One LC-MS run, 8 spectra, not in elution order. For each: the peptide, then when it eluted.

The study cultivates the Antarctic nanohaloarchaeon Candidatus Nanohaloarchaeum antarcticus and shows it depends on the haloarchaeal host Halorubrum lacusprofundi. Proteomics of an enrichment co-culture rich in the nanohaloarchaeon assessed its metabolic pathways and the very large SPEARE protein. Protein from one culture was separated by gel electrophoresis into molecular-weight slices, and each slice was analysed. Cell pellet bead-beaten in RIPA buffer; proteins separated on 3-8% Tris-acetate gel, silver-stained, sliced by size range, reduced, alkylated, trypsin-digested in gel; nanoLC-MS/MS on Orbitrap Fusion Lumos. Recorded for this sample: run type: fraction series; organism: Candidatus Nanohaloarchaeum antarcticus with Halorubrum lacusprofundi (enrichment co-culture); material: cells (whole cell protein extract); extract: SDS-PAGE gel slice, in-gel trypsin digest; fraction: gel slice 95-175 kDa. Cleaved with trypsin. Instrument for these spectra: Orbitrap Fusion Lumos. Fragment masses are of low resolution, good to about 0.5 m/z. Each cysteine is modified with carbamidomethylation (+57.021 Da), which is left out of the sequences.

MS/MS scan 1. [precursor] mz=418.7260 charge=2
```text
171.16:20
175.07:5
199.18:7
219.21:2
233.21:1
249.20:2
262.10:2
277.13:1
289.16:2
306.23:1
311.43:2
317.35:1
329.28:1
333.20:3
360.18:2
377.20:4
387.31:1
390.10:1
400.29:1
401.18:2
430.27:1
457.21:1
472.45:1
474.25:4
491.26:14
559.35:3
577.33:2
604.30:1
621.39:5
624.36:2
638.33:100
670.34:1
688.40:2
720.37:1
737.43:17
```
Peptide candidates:
1. VVFNAMR (prob. 0.99)
Labelled peaks:
a2 171.16
y1 175.07
b2 199.18
y2-NH3 289.16
y3-NH3 360.18
y3 377.20
y4-NH3 474.25
y4 491.26
y5-NH3 621.39
y5 638.33
y6 737.43
tR = 28.1 min

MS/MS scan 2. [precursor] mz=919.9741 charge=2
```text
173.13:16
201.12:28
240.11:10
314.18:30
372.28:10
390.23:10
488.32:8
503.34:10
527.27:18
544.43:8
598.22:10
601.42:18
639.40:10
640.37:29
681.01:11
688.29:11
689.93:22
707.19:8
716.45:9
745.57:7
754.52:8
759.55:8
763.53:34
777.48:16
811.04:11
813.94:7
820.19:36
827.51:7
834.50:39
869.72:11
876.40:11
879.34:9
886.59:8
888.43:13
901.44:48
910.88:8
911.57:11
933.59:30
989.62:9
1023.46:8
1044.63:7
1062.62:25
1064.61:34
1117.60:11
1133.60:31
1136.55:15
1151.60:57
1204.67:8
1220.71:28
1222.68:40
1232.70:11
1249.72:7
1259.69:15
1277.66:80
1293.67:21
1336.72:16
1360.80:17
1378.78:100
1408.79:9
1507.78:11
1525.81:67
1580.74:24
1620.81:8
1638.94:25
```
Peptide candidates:
1. TVLFTGSAEVGHHIQDK (prob. 0.99)
Labelled peaks:
a2 173.13
b2 201.12
b3 314.18
y3-H2O 372.28
y3 390.23
y4 503.34
b5-H2O 544.43
b6-H2O 601.42
y12++ 639.40
y5 640.37
y13-H2O++ 681.01
y13++ 689.93
y14-H2O++ 754.52
b8-H2O or y6-H2O 759.55
y14++ 763.53
y6 or b8 777.48
y15-H2O++ 811.04
y15++ 820.19
y7 834.50
y16++ 869.72
b9-H2O 888.43
precursor-H2O++ 910.88
y8 933.59
y9 or b11 1062.62
y10 1133.60
y11 1220.71
y12-H2O 1259.69
y12 1277.66
b13 1336.72
y13-H2O 1360.80
y13 1378.78
y14-H2O 1507.78
y14 1525.81
y15-H2O 1620.81
y15 1638.94
tR = 27.5 min

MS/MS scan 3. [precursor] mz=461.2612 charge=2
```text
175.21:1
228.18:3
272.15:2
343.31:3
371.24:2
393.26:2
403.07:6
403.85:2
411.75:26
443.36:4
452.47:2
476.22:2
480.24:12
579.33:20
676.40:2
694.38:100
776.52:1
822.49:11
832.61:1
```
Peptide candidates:
1. VKDVSFAR (prob. 0.99)
Labelled peaks:
y1 175.21
b3 343.31
y3 393.26
y7++ 411.75
precursor-H2O++ 452.47
y4 480.24
y5 579.33
y6 694.38
y7 822.49
tR = 23.3 min

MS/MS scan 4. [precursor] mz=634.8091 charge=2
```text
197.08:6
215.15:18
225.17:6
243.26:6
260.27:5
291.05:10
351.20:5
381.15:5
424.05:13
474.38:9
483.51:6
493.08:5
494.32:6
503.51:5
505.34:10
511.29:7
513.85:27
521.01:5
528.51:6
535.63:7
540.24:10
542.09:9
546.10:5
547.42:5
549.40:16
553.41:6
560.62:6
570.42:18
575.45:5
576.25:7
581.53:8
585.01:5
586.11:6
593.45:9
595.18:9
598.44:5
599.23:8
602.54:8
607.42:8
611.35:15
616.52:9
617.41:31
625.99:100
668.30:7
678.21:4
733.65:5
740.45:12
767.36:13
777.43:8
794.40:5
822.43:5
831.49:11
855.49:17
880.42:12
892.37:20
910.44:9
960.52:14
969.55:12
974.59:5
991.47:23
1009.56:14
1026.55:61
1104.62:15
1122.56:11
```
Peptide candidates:
1. ELGNDEHDVLK (prob. 0.99)
Labelled peaks:
a2 215.15
b2-H2O 225.17
y2 260.27
y4 474.38
b5-H2O 511.29
y9++ 513.85
y10++ 570.42
y5-H2O 593.45
y5 611.35
precursor-H2O++ 625.99
y6 740.45
a7 767.36
b7-H2O 777.43
y7 855.49
b8-H2O 892.37
b8 910.44
y8 969.55
b9-H2O 991.47
b9 or y9-NH3 1009.56
y9 1026.55
b10-H2O 1104.62
b10 1122.56
tR = 22.8 min

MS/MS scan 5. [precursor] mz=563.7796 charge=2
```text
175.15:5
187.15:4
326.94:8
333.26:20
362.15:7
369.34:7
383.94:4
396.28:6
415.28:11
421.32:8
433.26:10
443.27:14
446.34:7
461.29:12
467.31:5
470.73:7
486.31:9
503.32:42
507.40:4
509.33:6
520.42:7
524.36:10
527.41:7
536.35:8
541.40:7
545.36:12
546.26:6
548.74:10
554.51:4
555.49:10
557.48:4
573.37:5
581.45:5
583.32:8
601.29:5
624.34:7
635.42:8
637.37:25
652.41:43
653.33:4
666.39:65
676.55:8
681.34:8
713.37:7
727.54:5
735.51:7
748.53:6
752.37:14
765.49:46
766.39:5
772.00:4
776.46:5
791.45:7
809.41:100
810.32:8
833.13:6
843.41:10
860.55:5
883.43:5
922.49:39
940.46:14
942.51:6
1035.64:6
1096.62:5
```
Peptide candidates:
1. (-17.03)-QYSVYGIASR (prob. 0.99)
Labelled peaks:
y1 175.15
y3 333.26
b3 362.15
a4 433.26
b4-H2O 443.27
y4 446.34
b4 461.29
y5-NH3 486.31
y5 503.32
b5 624.34
y6 666.39
b6 681.34
y7-NH3 748.53
y7 765.49
b7-H2O 776.46
tR = 33.2 min

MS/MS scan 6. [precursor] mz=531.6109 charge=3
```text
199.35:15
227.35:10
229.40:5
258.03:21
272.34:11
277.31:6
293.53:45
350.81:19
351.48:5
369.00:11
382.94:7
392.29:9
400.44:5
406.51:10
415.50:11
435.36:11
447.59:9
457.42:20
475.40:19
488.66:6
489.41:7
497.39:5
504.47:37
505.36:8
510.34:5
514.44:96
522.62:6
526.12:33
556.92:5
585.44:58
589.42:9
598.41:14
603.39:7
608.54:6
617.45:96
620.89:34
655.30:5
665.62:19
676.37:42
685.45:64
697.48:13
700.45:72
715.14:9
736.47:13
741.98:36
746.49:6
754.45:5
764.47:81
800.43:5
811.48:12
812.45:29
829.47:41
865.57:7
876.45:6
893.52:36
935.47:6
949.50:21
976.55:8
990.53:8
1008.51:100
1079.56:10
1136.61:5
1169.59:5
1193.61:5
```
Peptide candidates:
1. ARFELFEDAGGKPR (prob. 0.99)
Labelled peaks:
y4++ 229.40
y5++ 258.03
y2 272.34
y6++ 293.53
y7++ 350.81
b6++ 382.94
y3 400.44
y8-H2O++ 406.51
y8++ 415.50
b7++ 447.59
y4 457.42
y5-NH3 497.39
b4 504.47
b4 13C 505.36
y5 514.44
y6 585.44
a5 589.42
b5 617.45
y7 700.45
a6 736.47
b6-H2O 746.49
b6 764.47
y8-H2O 811.48
y8-NH3 812.45
y8 829.47
b7 893.52
y9 976.55
b8-H2O 990.53
b8 1008.51
b9 1079.56
b10 1136.61
b11 1193.61
tR = 29.4 min

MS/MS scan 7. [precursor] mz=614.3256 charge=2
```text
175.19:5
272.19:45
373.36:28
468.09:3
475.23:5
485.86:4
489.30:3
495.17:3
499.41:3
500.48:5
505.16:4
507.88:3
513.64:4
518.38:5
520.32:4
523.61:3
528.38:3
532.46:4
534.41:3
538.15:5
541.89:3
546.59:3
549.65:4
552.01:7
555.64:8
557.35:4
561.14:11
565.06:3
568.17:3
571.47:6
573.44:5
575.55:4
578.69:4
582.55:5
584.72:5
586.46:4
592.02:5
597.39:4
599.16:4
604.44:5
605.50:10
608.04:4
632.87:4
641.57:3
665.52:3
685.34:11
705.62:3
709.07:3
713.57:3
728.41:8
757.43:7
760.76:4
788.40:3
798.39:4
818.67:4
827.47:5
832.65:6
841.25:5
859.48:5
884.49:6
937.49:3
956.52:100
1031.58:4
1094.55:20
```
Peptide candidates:
1. IDQVSAARDPR (prob. 0.95)
Labelled peaks:
y1 175.19
y2 272.19
precursor-H2O++ 605.50
y6 or b7 685.34
b9 956.52
tR = 21.5 min

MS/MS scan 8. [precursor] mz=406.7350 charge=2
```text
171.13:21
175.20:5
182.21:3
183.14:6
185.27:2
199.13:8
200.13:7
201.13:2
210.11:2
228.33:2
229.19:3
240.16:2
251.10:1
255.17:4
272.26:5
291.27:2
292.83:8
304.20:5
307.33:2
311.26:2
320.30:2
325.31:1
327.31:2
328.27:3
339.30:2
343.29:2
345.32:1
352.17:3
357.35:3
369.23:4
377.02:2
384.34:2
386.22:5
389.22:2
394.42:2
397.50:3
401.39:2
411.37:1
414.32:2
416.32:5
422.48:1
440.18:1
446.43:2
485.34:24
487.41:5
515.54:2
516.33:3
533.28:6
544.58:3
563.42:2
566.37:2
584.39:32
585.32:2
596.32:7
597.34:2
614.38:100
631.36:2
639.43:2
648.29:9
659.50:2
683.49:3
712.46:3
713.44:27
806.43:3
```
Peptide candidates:
1. VVEVNPR (prob. 0.99)
Labelled peaks:
a2 171.13
y1 175.20
b2 199.13
y2-NH3 255.17
y2 272.26
b3 328.27
y6++ 357.35
y3-NH3 369.23
y3 386.22
y4 485.34
y5-H2O 596.32
y5 614.38
y6 713.44
tR = 22.5 min